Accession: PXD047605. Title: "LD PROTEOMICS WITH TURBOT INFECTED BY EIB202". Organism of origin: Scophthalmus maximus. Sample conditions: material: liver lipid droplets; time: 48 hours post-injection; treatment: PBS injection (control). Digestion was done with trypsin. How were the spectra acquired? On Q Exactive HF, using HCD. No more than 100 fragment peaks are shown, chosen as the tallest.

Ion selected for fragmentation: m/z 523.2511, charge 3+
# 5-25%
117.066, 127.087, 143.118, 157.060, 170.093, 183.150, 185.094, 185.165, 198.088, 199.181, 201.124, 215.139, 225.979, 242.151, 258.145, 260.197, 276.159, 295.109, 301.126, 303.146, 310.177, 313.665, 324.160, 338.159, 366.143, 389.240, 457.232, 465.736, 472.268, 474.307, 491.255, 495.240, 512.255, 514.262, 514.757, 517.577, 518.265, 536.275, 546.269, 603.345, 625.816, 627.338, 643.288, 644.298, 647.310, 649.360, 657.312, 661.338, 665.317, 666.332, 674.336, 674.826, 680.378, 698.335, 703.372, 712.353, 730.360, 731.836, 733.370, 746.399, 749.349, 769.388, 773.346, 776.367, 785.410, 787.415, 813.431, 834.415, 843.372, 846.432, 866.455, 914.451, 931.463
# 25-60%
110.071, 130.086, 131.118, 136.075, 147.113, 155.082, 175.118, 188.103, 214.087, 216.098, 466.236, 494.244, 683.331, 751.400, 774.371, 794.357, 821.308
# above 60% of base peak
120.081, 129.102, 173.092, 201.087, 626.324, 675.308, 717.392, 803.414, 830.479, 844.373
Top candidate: YRPEEVEEM(ox)IEK
Confidence in the match: near certain, 99%
Modifications: oxidation on M9
Calculated monoisotopic mass: 1566.7236 Da
Precursor error: +5.0 ppm
Matched intensity: 23%
Neutral mass: 1566.731 Da
Order taken from the database: Y1-E4
Fragment annotation:
ion	m/z
b5+	675.308
y1-H2O+	129.102
y1+	147.113
immonium Y	136.075
y6+	794.357
y1-NH3+	130.086
b6+	774.371
b4+	546.269
y5+	665.317
b2-NH3+	303.146
y6-CH4SO+	730.360
y2+	276.159
y5-H2O+	647.310
parent-NH3+++	517.577
y5-H2O++	324.160
y4+	536.275
b5++	338.159
y2-H2O+	258.145
y3+	389.240
y4-H2O+	518.265